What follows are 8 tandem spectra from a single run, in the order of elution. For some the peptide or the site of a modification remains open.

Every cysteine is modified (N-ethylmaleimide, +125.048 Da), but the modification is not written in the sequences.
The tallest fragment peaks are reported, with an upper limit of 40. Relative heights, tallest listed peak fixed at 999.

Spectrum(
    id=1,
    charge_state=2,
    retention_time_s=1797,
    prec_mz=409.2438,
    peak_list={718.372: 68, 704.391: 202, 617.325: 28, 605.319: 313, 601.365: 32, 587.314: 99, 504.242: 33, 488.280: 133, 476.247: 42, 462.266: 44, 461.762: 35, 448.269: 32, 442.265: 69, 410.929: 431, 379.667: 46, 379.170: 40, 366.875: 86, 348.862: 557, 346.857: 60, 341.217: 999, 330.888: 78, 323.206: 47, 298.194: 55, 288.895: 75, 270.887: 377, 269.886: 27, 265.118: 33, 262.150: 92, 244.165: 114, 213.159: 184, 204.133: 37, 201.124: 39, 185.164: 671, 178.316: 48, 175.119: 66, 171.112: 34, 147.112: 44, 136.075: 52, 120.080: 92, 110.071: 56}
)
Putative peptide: IVYTPPK
Confidence: 99%
Calculated monoisotopic mass: 816.4745 Da; Termini: one end was not made by the enzyme
Assigned peaks: 341.22 y3+, 185.16 a2+, 704.39 y6+, 213.16 b2+, 244.17 y2+, 587.31 y5-H2O+, 442.27 y4+, 136.08 immonium Y, 323.21 y3-H2O+, 147.11 y1+, 265.12 int. YT

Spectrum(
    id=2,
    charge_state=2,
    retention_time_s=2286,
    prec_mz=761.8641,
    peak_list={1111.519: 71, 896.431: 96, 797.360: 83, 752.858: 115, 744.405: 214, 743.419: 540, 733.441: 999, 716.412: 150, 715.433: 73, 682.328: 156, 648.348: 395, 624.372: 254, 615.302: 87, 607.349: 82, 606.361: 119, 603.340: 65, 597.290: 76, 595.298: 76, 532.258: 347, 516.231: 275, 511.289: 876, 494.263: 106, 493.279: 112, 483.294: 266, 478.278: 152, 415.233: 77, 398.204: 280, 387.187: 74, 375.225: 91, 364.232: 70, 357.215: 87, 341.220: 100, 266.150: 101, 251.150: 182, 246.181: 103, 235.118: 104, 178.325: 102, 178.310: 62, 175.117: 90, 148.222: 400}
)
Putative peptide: PGLGSSQVDSPAHDR
Confidence: 90%
Calculated monoisotopic mass: 1521.7172 Da; Termini: one end was not made by the enzyme
Assigned peaks: 682.33 y6+, 752.86 parent-H2O++, 896.43 y8+, 175.12 y1+, 797.36 y7+, 595.30 y5+, 1111.52 y10+

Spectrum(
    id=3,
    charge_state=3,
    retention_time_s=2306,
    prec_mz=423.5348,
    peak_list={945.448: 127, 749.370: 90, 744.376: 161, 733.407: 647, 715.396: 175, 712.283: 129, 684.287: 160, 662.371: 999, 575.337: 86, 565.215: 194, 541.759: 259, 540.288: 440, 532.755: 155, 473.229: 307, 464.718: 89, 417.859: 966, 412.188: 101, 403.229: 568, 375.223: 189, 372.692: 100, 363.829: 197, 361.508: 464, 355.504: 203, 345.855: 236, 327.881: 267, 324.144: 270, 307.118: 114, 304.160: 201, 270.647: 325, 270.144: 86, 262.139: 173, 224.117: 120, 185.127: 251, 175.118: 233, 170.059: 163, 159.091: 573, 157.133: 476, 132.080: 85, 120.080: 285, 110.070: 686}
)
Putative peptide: WHSNGFHVER
Confidence: 99%
Calculated monoisotopic mass: 1267.5847 Da; Termini: one end was not made by the enzyme
Assigned peaks: 417.86 parent-NH3+++, 110.07 immonium H, 159.09 immonium W, 403.23 y3+, 361.51 y9+++, 540.29 y4+, 270.65 y4++, 473.23 y8++, 120.08 immonium F, 324.14 b2+, 541.76 y9++, 175.12 y1+, 304.16 y2+, 565.22 b5-NH3+, 744.38 y6+, 532.76 y9-H2O++, 712.28 b6-NH3+, 945.45 y8+, 372.69 y6++, 464.72 y8-NH3++

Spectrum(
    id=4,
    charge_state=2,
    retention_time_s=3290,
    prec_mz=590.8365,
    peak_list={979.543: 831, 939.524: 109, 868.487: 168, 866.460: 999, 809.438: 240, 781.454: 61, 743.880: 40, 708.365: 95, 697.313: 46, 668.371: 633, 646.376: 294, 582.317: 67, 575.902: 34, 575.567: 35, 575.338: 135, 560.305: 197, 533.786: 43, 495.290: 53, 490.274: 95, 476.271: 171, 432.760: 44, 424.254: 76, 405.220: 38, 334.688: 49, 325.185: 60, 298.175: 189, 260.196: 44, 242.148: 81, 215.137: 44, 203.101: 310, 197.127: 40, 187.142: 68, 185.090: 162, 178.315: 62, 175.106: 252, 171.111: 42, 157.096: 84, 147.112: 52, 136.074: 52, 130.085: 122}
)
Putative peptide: AAVASLPPLEGR
Confidence: 85%
Calculated monoisotopic mass: 1179.6612 Da; Termini: one end was not made by the enzyme
Assigned peaks: 668.37 y6+, 868.49 y8+, 939.52 y9+, 242.15 b3+, 582.32 parent-NH3++, 781.45 y7+, 495.29 b6-H2O+, 334.69 y6++

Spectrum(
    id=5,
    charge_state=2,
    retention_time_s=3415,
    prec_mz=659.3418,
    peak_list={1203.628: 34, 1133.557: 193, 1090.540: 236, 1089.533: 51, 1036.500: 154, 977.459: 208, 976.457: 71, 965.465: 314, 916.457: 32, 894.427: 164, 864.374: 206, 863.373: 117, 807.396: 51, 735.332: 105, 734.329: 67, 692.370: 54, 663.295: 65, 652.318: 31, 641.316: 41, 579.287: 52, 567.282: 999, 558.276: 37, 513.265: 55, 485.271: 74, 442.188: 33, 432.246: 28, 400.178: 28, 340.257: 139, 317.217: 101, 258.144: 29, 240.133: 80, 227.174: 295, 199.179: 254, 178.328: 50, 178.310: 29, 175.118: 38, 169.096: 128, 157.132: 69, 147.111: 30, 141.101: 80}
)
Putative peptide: ALPAASDLQFER
Confidence: 99%
Calculated monoisotopic mass: 1316.6725 Da; Termini: one end was not made by the enzyme
Assigned peaks: 567.28 y10++, 965.47 y8+, 1133.56 y10+, 894.43 y7+, 1036.50 y9+, 169.10 int. PA, 141.10 int. PA-CO, 240.13 int. PAA, 157.13 a2+, 692.37 y5+, 579.29 y4+, 807.40 y6+, 175.12 y1+, 558.28 y10-H2O++, 442.19 int. PAASD

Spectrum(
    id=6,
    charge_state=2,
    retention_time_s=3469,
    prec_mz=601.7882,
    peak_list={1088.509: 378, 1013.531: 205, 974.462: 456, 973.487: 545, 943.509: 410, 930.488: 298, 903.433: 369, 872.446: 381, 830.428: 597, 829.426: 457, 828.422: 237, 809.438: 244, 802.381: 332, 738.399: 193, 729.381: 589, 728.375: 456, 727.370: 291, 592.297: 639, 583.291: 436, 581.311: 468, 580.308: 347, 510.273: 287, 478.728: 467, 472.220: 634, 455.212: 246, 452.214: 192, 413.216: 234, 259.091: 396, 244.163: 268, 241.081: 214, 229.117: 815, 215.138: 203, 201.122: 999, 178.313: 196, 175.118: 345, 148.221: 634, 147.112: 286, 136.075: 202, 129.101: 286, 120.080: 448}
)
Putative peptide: DLATM(ox)ELGLSH
Confidence: 65%
Assigned peaks: 201.12 a2+, 229.12 b2+, 478.73 y9-H2O++, 974.46 y9+, 903.43 y8+, 802.38 y7+, 413.22 y4+, 452.21 y8++

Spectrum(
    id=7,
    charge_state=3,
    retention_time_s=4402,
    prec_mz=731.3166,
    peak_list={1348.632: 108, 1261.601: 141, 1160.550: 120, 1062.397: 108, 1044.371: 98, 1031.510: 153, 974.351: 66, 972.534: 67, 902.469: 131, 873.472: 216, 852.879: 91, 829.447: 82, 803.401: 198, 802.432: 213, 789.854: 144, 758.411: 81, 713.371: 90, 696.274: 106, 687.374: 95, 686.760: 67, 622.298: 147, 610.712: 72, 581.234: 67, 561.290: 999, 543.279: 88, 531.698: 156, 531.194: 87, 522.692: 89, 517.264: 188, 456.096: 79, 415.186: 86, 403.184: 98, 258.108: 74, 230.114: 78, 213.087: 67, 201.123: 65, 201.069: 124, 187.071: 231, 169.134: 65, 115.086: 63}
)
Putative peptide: QEGEPVEGLCVAAGIPSTEK with an iron(III) ion in place of three protons (+52.911 Da) (unlocalised)
Confidence: 40%
Assigned peaks: 561.29 y5+, 873.47 y9+, 802.43 y8+, 543.28 y5-H2O+, 415.19 int. PSTE, 230.11 a2+, 258.11 b2+, 972.53 y10+, 974.35 b9-H2O+

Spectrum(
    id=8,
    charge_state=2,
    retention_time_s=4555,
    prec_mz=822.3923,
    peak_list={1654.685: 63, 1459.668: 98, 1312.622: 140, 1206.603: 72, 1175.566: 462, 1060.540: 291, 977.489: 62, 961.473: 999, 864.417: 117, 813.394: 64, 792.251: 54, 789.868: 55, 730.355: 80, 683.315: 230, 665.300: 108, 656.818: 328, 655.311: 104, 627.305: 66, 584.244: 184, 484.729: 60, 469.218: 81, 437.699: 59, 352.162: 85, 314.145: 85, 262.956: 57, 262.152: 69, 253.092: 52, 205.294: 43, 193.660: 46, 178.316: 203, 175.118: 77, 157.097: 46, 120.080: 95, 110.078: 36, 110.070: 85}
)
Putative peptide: SPFHDVPLFANEDR
Confidence: 99%
Calculated monoisotopic mass: 1642.7740 Da; Termini: one end was not made by the enzyme
Assigned peaks: 961.47 y8+, 1175.57 y10+, 656.82 y11++, 1060.54 y9+, 683.32 b6+, 584.24 b5+, 1312.62 y11+, 864.42 y7+, 665.30 b6-H2O+, 120.08 immonium F, 314.15 b3-H2O+, 110.07 immonium H, 352.16 int. HDV, 469.22 b4+, 730.36 y12++, 175.12 y1+, 813.39 parent-H2O++, 253.09 int. HD, 157.10 a2+

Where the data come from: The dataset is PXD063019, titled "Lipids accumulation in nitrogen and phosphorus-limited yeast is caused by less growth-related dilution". The study's record names Yarrowia lipolytica and Rhodotorula toruloides. Cryomilled cells lysed in SDS, reduced, NEM-alkylated, methanol-chloroform precipitated, UPS2 spiked, LysC/trypsin digested, medium-pH reverse-phase fractionated into 24 fractions; label-free DDA on nLC-1200 with Orbitrap Fusion Lumos, 90-min gradient. Conditions of this sample: strain: IFO0880; material: cells; method: label-free data-dependent acquisition, Orbitrap Fusion Lumos. Protease: trypsin. Note that fragmentation was by HCD.